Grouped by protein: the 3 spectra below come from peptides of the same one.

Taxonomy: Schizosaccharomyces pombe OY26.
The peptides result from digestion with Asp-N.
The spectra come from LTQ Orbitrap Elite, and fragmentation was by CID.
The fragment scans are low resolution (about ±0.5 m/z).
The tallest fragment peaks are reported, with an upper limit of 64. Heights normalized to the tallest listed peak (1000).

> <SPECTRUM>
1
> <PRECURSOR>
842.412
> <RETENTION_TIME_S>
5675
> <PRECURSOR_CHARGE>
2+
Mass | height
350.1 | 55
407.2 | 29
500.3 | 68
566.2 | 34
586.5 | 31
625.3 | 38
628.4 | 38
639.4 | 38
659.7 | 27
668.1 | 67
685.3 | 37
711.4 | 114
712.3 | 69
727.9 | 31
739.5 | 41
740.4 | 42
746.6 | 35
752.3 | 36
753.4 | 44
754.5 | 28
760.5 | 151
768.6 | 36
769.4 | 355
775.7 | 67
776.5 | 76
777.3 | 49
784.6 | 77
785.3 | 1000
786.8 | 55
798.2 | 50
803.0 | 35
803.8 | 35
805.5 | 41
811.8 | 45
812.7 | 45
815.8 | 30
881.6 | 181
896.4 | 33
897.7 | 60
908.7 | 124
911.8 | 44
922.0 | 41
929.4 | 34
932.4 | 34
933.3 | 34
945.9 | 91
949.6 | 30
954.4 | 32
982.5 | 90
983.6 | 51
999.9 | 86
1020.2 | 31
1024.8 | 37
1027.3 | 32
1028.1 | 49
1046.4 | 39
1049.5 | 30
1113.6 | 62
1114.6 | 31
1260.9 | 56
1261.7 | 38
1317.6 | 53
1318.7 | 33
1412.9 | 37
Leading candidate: DRLSREIEMFGPSF, very high, 99%
Fragment assignments: 350.1 (y3), 407.2 (y4), 685.3 (y6), 785.3 (y13²⁺), 628.4 (b5), 739.5 (b6-H2O), 740.4 (b6-NH3), 982.5 (b8-NH3), 1113.6 (b9-NH3), 1317.6 (b11-NH3), 983.6 (b8-NH3 iso1), 1114.6 (b9-NH3 iso1), 1318.7 (b11-NH3 iso1)

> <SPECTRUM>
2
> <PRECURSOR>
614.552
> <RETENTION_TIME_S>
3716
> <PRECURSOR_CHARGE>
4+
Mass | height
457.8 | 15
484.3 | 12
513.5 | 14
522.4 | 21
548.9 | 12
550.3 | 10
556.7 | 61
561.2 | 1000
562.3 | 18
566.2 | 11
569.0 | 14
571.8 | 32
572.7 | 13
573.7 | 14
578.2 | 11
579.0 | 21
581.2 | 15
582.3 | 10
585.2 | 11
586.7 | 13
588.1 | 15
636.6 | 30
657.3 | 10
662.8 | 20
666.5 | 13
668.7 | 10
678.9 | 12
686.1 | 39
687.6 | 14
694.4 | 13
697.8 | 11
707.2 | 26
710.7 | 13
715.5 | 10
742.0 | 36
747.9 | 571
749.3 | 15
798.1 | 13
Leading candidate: DVPEEKEEEVEVEVKTPNARE, very high, 99%
Fragment assignments: 522.4 (y9²⁺), 571.8 (y10²⁺), 636.6 (y11²⁺), 686.1 (y12²⁺), 747.9 (y19³⁺)

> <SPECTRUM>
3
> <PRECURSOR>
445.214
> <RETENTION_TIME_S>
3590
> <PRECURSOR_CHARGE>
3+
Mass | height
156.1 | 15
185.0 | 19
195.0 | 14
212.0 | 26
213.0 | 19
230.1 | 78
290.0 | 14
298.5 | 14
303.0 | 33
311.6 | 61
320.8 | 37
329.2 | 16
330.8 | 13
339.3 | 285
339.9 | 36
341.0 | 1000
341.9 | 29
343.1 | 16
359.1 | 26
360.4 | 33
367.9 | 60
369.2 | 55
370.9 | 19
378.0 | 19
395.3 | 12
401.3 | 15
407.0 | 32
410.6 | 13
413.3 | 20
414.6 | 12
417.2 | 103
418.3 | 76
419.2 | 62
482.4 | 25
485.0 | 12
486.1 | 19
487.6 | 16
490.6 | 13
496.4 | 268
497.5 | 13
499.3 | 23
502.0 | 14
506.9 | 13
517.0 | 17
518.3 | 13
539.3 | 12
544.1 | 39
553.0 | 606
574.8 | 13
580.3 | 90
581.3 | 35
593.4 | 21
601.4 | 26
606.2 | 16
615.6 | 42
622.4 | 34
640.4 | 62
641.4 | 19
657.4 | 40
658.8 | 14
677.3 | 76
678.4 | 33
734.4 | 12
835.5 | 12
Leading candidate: DNLRTGPYNFH, very high, 99%
Fragment assignments: 417.2 (y3), 580.3 (y4), 677.3 (y5), 339.3 (y5²⁺), 367.9 (y6²⁺), 496.4 (y8²⁺), 553.0 (y9²⁺), 230.1 (b2), 499.3 (b4), 657.4 (b6), 212.0 (b2-H2O), 482.4 (b4-NH3), 640.4 (b6-NH3), 581.3 (y4 iso1), 641.4 (b6-NH3 iso1), 678.4 (y5 iso1)

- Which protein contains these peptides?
  Putative leucine--tRNA ligase, cytoplasmic (lrs1, Q10490).

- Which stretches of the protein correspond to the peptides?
  DRLSREIEMFGPSF (123-136), DVPEEKEEEVEVEVKTPNARE (137-157), DNLRTGPYNFH (803-813).

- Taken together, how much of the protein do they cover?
  4% of the sequence (46 out of 1111 residues).